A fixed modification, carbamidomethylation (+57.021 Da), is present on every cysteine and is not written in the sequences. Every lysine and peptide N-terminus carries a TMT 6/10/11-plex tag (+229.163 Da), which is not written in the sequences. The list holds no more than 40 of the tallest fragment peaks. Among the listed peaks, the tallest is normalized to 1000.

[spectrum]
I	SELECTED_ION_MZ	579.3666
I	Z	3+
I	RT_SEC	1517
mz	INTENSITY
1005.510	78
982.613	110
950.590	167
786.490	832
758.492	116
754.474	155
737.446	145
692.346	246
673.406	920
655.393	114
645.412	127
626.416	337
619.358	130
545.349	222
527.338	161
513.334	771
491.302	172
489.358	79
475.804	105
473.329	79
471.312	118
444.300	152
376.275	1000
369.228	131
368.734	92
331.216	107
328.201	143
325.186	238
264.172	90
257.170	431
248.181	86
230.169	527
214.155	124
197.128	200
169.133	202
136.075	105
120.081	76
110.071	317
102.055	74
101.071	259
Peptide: TITQLPVQLHK
Posterior probability: 99%
PTMs: only the fixed ones
Formula: C74[13C]8H140N18[15N]2O20
Calculated mass: 1735.0762 Da
Precursor mass error: +1.0 ppm
Matched intensity: 82%
Bonds covered: 9 of 10
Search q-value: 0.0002
Source protein: CUB domain containing protein 1 (CDCP1, A0A8V0Z218)
Position in protein: 430-440
Order taken from the database: P6-V7
Explained peaks: 376.275 is y1, 513.334 is y2, 257.170 is y2(2+), 626.416 is y3, 754.474 is y4, 950.590 is y6, 475.804 is y6(2+), 331.216 is b1, 444.300 is b2, 545.349 is b3, 673.406 is b4, 786.490 is b5, 982.613 is b7, 737.446 is y4-NH3, 369.228 is y4-NH3(2+), 527.338 is b3-H2O, 655.393 is b4-H2O, 645.412 is a4, 758.492 is a5, 169.133 is internal PV-CO, 197.128 is internal PV, 325.186 is internal PVQ, 101.071 is Imm-Q, 110.071 is Imm-H, 230.169 is tag ion

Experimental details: The sample was obtained from Gallus gallus. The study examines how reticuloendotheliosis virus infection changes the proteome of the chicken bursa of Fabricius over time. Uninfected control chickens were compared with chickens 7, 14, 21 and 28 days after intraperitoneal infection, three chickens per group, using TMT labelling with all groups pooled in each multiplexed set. Peptides were produced with trypsin as the protease. Spectra were recorded on Q Exactive Plus using HCD fragmentation.